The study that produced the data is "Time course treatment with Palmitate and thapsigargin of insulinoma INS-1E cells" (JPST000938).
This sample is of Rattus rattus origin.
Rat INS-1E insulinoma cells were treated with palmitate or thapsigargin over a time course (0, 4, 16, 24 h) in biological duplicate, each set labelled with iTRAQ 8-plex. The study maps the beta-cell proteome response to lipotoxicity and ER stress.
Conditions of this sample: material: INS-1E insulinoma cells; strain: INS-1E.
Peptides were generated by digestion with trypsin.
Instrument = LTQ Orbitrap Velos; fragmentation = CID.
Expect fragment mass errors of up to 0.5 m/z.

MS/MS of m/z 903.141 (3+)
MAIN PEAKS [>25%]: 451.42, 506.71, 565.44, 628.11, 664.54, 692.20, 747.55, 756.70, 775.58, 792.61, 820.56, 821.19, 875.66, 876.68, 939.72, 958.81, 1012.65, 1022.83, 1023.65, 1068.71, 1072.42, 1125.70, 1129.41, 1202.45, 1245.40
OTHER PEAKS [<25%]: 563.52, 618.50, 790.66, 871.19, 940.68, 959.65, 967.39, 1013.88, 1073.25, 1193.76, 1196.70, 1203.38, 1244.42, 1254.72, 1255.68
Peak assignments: 451.42 = y1 +K(+304.21); 565.44 = y2 +N; 664.54 = y3 +V; 792.61 = y4 +Q; 939.72 = y5 +F; 1068.71 = y6 +E; 1196.70 = y7 +Q; 618.50 = b3 +(+304.21)-AEL; 747.55 = b4 +E; 875.66 = b5 +Q; 1012.65 = b6 +H; 1125.70 = b7 +L; 563.52 = b7^2+; 1254.72 = b8 +E; 628.11 = b8^2+; 692.20 = b9^2+ +Q; 756.70 = b10^2+ +E; 820.56 = b11^2+ +Q; 958.81 = b13^2+ +EF; 1022.83 = b14^2+ +Q; 1072.42 = b15^2+ +V; 1129.41 = b16^2+ +N; 775.58 = y4-NH3; 876.68 = b5 M+1; 940.68 = y5 M+1; 1255.68 = b8 M+1
Rank 1: (+304.21)-AELEQHLEQEQEFQVNK(+304.21) - 0.99
Formula: C104[13C]14H187N31[15N]2O39 | Calculated mass: 2706.4074 Da | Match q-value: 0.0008 | Order not fixed by the main ion series: A1-L3